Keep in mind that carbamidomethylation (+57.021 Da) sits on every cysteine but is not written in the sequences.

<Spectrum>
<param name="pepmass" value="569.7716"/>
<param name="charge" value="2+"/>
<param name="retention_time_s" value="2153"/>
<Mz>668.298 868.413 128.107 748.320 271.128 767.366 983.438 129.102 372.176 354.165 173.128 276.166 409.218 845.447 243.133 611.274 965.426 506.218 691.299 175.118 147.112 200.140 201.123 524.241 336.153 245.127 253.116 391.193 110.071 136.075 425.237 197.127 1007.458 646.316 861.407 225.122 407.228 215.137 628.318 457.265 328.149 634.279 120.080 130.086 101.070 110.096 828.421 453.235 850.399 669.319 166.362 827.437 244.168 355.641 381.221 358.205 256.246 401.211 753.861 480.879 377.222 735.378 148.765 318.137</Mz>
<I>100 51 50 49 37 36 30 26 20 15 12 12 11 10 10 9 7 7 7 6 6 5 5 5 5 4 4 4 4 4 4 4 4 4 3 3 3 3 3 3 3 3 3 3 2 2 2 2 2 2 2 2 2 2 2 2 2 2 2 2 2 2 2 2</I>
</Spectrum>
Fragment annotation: 175.12 y1; 409.22 y3; 524.24 y4; 611.27 y5; 668.30 y6; 767.37 y7; 868.41 y8; 983.44 y9; 271.13 b2; 372.18 b3; 850.40 y8-H2O; 965.43 y9-H2O; 253.12 b2-H2O; 354.17 b3-H2O; 453.24 b4-H2O; 128.11 a1; 243.13 a2; 173.13 int TV-CO; 201.12 int TV; 136.08 immonium Y
Proposed sequence: [+42.0106]-LDTVGSDAYR
Certainty: secure
Alternatives: none found
Formula: C48H75N13O19; Share of listed intensity explained: 66%; Backbone bonds with an ion: 8 of 9; Source protein: Prostaglandin F2 receptor negative regulator (PTGFRN, Q9P2B2); Location: 222-231; Organism: Homo sapiens; Order taken from the database: A8-Y9

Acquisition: The analysed material came from Homo sapiens. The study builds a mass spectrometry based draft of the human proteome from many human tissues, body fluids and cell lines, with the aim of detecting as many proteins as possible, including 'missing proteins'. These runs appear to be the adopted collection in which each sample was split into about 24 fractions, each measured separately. The proteins were cleaved with trypsin. Fragmentation method: HCD.